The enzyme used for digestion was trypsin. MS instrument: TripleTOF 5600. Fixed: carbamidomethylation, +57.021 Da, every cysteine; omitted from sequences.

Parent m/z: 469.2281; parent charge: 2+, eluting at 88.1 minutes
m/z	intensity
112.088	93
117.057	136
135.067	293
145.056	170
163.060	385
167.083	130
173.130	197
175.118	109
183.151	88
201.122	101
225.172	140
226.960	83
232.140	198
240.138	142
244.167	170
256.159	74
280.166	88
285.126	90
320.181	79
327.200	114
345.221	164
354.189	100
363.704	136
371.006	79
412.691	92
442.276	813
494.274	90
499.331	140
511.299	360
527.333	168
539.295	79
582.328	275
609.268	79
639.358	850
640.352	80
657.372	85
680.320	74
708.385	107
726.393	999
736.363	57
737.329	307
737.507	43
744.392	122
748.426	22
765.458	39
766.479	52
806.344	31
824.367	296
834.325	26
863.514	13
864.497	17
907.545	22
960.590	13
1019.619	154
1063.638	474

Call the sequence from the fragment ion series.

The precursor's neutral mass is 936.442 Da, given m/z 469.2281 and charge 2+.

y ladder (C-terminus first), start = water + proton (19.018):
y1 175.118: +156.100 = R
y2 232.140: +57.022 = G
y3 345.221: +113.081 = L/I
y4 442.276: +97.055 = P
y5 609.268: +166.992 = S(+79.97)
y6 680.320: +71.052 = A
y7 737.329: +57.009 = G
y8 824.367: +87.038 = S
Beyond the last y ion, up to the whole peptide (MH+): 113.08 = L/I

LSGAS[Phospho]PLGR matches; calculated mass 936.443 Da. The mass differences alone cannot distinguish L from I.

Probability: 0.99
Peaks accounted for:
112.088,imm(R-NH3)
173.130,a_2
175.118,y_1
201.122,b_2
232.140,y_2
240.138,b_3-H2O
320.181,y_7-H3PO4(2+)
345.221,y_3
363.704,y_8-H3PO4(2+)
412.691,y_8(2+)
442.276,y_4
511.299,y_5-H3PO4
582.328,y_6-H3PO4
609.268,y_5
639.358,y_7-H3PO4
680.320,y_6
726.393,y_8-H3PO4
737.329,y_7
806.344,y_8-H2O
824.367,y_8